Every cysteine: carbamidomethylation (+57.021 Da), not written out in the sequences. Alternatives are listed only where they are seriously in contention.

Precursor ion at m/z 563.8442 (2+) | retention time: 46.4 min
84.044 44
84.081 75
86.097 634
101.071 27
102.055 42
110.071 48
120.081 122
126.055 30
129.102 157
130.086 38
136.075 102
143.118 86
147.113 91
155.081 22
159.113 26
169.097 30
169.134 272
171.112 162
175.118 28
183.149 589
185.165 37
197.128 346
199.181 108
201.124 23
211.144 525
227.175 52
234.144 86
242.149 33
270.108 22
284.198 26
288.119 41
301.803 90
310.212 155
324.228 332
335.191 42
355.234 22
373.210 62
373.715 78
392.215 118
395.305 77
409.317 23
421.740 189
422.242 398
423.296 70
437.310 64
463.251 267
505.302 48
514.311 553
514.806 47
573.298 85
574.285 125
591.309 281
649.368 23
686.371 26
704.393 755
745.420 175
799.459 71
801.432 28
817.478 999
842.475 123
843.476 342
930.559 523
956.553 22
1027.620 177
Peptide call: VPLLLQAGTSK [0.99]
Formula: C51H91N13O15 | Calculated mass: 1125.6758 Da | Matched intensity: 75% | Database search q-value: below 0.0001 | Protein match: Luciferase-like domain-containing protein (SMACR_08553, A0A8S9A1G6) | Protein positions: 235-245 | Precursor neutral mass: 1125.674 Da
Fragment assignments:
84.044 44 imm(Q-NH3)
84.081 75 imm(K-NH3)
86.097 634 imm(L/I)
101.071 27 imm(Q)
102.055 42 n/a
110.071 48 n/a
120.081 122 n/a
126.055 30 n/a
129.102 157 y1-H2O
130.086 38 y1-NH3
136.075 102 n/a
143.118 86 n/a
147.113 91 y1
155.081 22 n/a
159.113 26 n/a
169.097 30 n/a
169.134 272 a2
171.112 162 n/a
175.118 28 n/a
183.149 589 PL-CO internal
185.165 37 n/a
197.128 346 b2
199.181 108 LL-CO internal
201.124 23 n/a
211.144 525 PL internal
227.175 52 LL internal
234.144 86 y2
242.149 33 LQ internal
270.108 22 n/a
284.198 26 n/a
288.119 41 n/a
301.803 90 n/a
310.212 155 b3
324.228 332 PLL internal
335.191 42 y3
355.234 22 LLQ internal
373.210 62 n/a
373.715 78 n/a
392.215 118 y4
395.305 77 n/a
409.317 23 n/a
421.740 189 n/a
422.242 398 n/a
423.296 70 b4
437.310 64 PLLL internal
463.251 267 y5
505.302 48 y10-H2O++
514.311 553 y10++
514.806 47 n/a
573.298 85 y6-H2O
574.285 125 y6-NH3
591.309 281 y6
649.368 23 n/a
686.371 26 n/a
704.393 755 y7
745.420 175 n/a
799.459 71 y8-H2O
801.432 28 n/a
817.478 999 y8
842.475 123 n/a
843.476 342 n/a
930.559 523 y9
956.553 22 n/a
1027.620 177 y10

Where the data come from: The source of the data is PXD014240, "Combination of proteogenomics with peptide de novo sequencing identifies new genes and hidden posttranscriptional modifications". The sample analysed here came from Sordaria macrospora. Sample conditions: strain: R19027 (wild type); genotype: wild type; genome: PRJNA391581; material: mycelium; time: 7 days; medium: BMM liquid medium; method: trypsin digestion, pH 8. Protein digestion was performed with trypsin.